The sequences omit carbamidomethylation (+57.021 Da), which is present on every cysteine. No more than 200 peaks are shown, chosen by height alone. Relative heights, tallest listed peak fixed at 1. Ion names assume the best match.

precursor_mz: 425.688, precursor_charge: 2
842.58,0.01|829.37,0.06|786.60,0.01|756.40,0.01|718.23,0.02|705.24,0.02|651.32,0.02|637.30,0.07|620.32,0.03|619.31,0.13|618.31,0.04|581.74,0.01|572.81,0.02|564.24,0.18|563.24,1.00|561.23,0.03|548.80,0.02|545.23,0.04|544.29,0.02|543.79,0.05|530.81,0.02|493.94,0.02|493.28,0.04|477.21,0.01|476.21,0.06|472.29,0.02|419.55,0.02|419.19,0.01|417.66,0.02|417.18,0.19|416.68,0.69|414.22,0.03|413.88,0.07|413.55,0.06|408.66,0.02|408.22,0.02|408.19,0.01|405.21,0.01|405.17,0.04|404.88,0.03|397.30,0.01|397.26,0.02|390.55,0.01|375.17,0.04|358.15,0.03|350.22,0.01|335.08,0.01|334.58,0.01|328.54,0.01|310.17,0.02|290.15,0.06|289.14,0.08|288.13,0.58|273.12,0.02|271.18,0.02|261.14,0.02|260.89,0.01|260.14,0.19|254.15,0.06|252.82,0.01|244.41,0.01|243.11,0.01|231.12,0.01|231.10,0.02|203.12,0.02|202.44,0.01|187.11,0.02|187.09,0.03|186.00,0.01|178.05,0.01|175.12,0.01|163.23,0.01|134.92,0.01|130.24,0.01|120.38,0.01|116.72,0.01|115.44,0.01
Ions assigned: 175.12 [y1]; 260.14 [a2]; 261.14 [a2+i]; 273.12 [y2-NH3]; 288.13 [b2]; 289.14 [b2+i]; 290.15 [y2]; 375.17 [b3]; 405.17 [y3]; 416.68 [parent-H2O²⁺]; 417.18 [parent-H2O²⁺+i]; 476.21 [y4]; 477.21 [y4+i]; 545.23 [y5-H2O]; 561.23 [b5]; 563.24 [y5]; 564.24 [y5+i]
Top candidate: TWSAN(+0.98)DR
P(correct): 0.98
Mods: deamidation on N5 | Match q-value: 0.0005 | From protein: 1-pyrroline-5-carboxylate dehydrogenase (rocA, P63939) | Protein positions: 91-97 | Observed mass: 849.361 Da

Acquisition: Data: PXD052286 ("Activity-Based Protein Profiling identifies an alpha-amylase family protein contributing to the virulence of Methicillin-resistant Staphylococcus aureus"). The specimen is from Staphylococcus aureus. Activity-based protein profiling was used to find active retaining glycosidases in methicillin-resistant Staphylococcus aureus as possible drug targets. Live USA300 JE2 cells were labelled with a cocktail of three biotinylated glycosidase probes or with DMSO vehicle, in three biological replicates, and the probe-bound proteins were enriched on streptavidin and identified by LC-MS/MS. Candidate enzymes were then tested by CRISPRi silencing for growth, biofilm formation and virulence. Live cells labelled with biotinylated probes (2 µM) or DMSO, lysed in RIPA, streptavidin enrichment, on-bead trypsin digestion, C18 cleanup; nanoLC C18 60 min gradient, Orbitrap Exploris 480 DDA Top20; Proteome Discoverer 2.5. Digested with trypsin. Fragmentation technique: CID.